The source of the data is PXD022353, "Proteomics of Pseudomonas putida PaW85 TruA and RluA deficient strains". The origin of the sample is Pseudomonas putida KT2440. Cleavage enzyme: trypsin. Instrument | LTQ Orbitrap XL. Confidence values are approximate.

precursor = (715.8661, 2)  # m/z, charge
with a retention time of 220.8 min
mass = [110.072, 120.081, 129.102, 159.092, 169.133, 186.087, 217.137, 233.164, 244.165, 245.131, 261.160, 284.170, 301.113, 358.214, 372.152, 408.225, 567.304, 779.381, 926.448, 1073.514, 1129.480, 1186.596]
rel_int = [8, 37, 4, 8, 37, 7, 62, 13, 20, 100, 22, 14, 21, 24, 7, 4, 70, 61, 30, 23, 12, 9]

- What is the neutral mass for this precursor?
  Neutral mass = 2 × (m/z − 1.00728) = 1429.718 Da.

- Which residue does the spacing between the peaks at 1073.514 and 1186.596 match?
  The gap equals 113.082 and corresponds to leucine or isoleucine (L/I), which has a residue mass of 113.084.

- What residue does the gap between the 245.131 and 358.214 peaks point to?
  Subtraction gives 113.083, which matches the residue mass of leucine or isoleucine (L/I) (113.084).

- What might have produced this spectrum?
  LMLFFPDPWHK (0.99)

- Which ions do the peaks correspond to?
  y2: 284.170
y4: 567.304
y6: 779.381
y7: 926.448
y8: 1073.514
y9: 1186.596
b2: 245.131
b3: 358.214
y1-H2O: 129.102
a2: 217.137
int. LF-CO: 233.164
int. LF: 261.160
int. LFF: 408.225
Imm-H: 110.072
Imm-F: 120.081
Imm-W: 159.092